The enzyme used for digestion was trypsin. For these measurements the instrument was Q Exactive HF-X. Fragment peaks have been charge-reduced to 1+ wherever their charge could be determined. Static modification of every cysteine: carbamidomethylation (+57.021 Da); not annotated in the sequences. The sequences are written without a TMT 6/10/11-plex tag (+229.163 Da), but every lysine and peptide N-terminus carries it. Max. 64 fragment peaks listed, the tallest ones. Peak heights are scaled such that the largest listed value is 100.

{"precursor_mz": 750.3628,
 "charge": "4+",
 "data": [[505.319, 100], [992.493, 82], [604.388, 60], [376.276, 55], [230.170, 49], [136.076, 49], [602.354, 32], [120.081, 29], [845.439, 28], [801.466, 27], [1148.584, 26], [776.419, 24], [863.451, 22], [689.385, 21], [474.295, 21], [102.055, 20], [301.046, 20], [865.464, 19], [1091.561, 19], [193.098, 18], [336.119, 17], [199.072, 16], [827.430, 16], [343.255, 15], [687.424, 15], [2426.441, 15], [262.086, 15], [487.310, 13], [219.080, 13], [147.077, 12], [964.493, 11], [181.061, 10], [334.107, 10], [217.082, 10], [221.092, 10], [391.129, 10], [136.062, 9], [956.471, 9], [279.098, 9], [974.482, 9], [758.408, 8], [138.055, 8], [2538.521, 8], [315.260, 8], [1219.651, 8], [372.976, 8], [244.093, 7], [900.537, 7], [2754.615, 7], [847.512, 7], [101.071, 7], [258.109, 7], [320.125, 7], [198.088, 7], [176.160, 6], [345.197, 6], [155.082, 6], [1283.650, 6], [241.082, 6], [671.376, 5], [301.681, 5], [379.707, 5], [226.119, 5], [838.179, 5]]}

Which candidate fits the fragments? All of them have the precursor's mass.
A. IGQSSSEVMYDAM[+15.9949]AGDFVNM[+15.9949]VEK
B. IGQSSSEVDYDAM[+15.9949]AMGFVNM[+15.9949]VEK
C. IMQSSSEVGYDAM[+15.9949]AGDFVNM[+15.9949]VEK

Chosen: C (IMQSSSEVGYDAM[+15.9949]AGDFVNM[+15.9949]VEK). Matched b and y ions per candidate: 7 for A, 5 for B and 14 for C.

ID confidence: 0.99
Ions assigned:
  376.276 y1 +K
  505.319 y2 +E
  604.388 y3 +V
  865.464 y5 +NM[+15.9949]
  1283.650 y9
  343.255 b1 +I
  474.295 b2 +M
  602.354 b3 +Q
  689.385 b4 +S
  776.419 b5 +S
  863.451 b6 +S
  992.493 b7 +E
  1091.561 b8 +V
  1148.584 b9 +G
  487.310 y2-H2O
  687.424 y4-CH4SO
  801.466 y5-CH4SO
  900.537 y6-CH4SO
  1219.651 y9-CH4SO
  671.376 b4-H2O
  758.408 b5-H2O
  845.439 b6-H2O
  974.482 b7-H2O
  315.260 a1
  964.493 a7
  193.098 int GY-CO
  199.072 int SE-H2O
  217.082 int SE
  219.080 int AM[+15.9949]
  221.092 int GY
  244.093 int AGD
  262.086 int NM[+15.9949]
  279.098 int YD
  320.125 int GDF
  334.107 int DAM[+15.9949]
  336.119 int GYD
  391.129 int M[+15.9949]AGD
  101.071 imm Q
  102.055 imm E
  120.081 imm F
  136.076 imm Y
  230.170 whole tag